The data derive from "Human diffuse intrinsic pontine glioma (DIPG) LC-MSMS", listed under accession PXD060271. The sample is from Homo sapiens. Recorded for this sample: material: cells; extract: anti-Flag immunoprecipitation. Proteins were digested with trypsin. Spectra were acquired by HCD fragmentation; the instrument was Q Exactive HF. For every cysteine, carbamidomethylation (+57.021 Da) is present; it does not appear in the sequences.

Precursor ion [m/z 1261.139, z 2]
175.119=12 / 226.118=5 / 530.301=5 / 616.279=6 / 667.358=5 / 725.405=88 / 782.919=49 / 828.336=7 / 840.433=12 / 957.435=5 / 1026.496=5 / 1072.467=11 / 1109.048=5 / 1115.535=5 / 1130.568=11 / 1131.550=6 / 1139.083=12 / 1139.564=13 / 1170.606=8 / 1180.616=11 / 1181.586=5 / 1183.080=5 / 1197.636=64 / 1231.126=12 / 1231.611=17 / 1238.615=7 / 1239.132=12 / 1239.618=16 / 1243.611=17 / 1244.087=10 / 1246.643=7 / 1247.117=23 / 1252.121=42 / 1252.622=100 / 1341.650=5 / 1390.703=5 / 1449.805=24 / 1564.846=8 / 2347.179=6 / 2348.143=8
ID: MLPQAATEDDIRGQLQSHGVQAR
Match probability: 90%
Lower-ranked matches: nothing close
Calculated mass: 2520.2503 Da
Bonds covered: 8 of 22
Organism: Homo sapiens
Measured neutral mass: 2520.263 Da
Identified fragments: 1252.622 p-NH3(2+) | 725.405 y13(2+) | 782.919 y14(2+) | 1252.121 p-H2O(2+) | 1449.805 y13 | 840.433 y15(2+) | 1139.083 y21(2+) | 175.119 y1 | 1130.568 y21-NH3(2+) | 1180.616 y11 | 1072.467 b10 | 1564.846 y14 | 530.301 y5 | 1341.650 b12 | 667.358 y6 | 226.118 int(PQ) | 957.435 b9